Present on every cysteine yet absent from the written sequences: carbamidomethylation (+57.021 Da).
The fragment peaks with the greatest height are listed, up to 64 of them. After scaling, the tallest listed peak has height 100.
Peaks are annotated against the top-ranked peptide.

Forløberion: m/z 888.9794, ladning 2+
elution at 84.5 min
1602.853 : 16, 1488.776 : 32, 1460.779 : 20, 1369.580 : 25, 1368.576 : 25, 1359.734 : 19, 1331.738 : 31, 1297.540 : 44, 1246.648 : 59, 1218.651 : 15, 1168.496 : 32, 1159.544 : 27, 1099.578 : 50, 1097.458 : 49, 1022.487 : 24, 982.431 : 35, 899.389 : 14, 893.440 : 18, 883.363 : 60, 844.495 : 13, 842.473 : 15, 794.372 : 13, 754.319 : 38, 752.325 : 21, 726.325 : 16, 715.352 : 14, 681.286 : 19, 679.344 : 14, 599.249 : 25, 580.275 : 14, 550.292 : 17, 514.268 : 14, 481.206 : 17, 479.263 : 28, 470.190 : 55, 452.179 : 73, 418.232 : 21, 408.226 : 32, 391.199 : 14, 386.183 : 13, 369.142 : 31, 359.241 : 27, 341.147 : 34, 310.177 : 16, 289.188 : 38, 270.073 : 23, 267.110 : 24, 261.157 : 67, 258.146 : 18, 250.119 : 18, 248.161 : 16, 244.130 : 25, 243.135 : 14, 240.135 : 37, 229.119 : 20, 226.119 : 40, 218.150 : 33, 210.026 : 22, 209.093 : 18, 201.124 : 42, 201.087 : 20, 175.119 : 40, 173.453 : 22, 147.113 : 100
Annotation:
147.113: y1+
218.150: y2+
289.188: y3+
418.232: y4+
258.146: b3+
842.473: b8+
1099.578: b10+
550.292: b10++
1246.648: b11+
1359.734: b12+
1488.776: b13+
201.124: y2-NH3+
240.135: b3-H2O+
1218.651: a11+
1331.738: a12+
1460.779: a13+
Call: ASVLSIRDQEFIEAAK, 99%
Modifications: none; Molecular formula: C78H129N21O26; Calculated mass: 1775.9418 Da; Mass error: +1.4 ppm; Backbone bonds with an ion: 8 of 15; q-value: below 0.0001; Protein: ABC transporter, permease protein (dppC3, D5RBV1); Location: 171-186; Residues whose order the peaks leave open: A1-V3, L4-D8, Q9-E10

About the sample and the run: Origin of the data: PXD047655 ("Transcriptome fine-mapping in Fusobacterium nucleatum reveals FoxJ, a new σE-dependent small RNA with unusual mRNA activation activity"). This one is from Fusobacterium nucleatum subsp. nucleatum ATCC 23726. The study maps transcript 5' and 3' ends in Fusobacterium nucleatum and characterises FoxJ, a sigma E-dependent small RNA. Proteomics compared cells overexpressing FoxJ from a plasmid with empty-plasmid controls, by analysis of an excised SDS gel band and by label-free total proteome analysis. Sample conditions: strain: ATCC 23726; material: cells; genome: NZ_CP028109.1. Digestion was done with trypsin. How were the spectra acquired? On Orbitrap Fusion, using HCD.